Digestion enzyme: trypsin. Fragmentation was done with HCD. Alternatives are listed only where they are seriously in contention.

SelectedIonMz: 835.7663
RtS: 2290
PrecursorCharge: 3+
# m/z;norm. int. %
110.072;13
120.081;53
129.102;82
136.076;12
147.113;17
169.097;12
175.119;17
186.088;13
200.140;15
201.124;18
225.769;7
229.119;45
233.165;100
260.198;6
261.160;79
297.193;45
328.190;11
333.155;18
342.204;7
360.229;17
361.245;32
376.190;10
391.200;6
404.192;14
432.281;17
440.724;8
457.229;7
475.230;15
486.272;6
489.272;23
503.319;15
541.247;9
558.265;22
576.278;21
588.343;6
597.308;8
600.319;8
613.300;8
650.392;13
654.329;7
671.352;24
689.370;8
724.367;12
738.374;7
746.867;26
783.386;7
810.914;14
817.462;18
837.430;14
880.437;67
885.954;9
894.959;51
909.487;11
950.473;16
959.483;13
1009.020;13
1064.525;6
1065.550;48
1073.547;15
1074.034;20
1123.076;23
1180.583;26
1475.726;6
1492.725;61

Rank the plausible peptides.
FIVEVEPAKPSQN(deam)GKPSMGAVYR
Conf.: 99%

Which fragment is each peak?
175.119	y1
783.386	y7
880.437	y8
440.724	y8^2+
1065.550	y10
1180.583	y11
1492.725	y14
746.867	y14^2+
810.914	y15^2+
894.959	y17^2+
959.483	y18^2+
1009.020	y19^2+
1073.547	y20^2+
1123.076	y21^2+
261.160	b2
360.229	b3
489.272	b4
588.343	b5
837.430	y16-18^2+
885.954	y17-18^2+
950.473	y18-18^2+
1064.525	y20-18^2+
233.165	a2
169.097	int PA
200.140	int AK
201.124	int VE-28
229.119	int VE
297.193	int PAK
328.190	int VEV
342.204	int IVE
391.200	int GAVY
457.229	int VEVE
613.300	int PSQN(deam)GK
120.081	imm(F)
136.076	imm(Y)

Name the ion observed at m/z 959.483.
That peak, m/z 959.483, is y18^2+: the last 18 residues (EPAKPSQNGKPSMGAVYR), charge 2+.

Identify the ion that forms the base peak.
You are looking at a2 at m/z 233.165, which corresponds to the first 2 residues (FI), charge 1+, minus CO.

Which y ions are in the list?
y1, y7, y8, y10, y11, y14, y15, y17, y18, y19, y20 and y21.

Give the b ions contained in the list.
b2, b3, b4 and b5.